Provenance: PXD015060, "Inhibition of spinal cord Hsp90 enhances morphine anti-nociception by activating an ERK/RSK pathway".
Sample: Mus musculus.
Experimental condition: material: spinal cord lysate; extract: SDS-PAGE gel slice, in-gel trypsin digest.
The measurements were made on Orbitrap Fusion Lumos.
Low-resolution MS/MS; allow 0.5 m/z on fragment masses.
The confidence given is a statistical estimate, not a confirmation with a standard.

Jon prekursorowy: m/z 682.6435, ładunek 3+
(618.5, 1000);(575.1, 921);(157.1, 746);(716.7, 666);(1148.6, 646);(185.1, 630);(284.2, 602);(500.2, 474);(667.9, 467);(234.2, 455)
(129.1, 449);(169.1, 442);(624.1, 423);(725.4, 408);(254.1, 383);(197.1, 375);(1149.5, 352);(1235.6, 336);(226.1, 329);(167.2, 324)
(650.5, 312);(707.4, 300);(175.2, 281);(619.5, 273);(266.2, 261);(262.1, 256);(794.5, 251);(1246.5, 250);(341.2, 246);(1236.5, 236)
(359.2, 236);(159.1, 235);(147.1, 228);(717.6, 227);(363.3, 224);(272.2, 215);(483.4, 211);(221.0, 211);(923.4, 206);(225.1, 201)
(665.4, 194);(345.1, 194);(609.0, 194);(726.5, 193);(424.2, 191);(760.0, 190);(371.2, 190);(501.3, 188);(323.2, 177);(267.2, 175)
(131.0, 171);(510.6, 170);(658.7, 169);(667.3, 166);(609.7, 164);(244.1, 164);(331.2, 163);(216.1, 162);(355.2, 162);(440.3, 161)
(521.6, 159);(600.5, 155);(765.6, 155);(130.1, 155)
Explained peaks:
147.1 → y1 +K
234.2 → y2 +S
363.3 → y3 +E
500.2 → y4 +H
725.4 → y6 +PK
1246.5 → y10
624.1 → y10^2
667.3 → y11^2 +S
716.7 → y12^2 +V
765.6 → y13^2 +P
159.1 → b2 +GT
129.1 → y1-H2O
345.1 → y3-H2O
794.5 → y7-H3PO4
923.4 → y8-H3PO4
618.5 → y11-H3PO4^2
760.0 → y14-H3PO4^2
440.3 → b10-H2O^2
131.0 → a2
575.1 → y9^2 or y10-H3PO4^2
650.5 → p-H3PO4^3
501.3 → y4 13C
726.5 → y6 13C
Call: GTPSSSPVSPQES(ph)PKHESK (99%)
Mass error: -0.8 ppm
Bond coverage: 10 of 18
Protein's organism: Mus musculus
Observed mass: 2044.909 Da
Residues the ladder does not order: G1-T2, P3-S6, P10-S13, P14-K15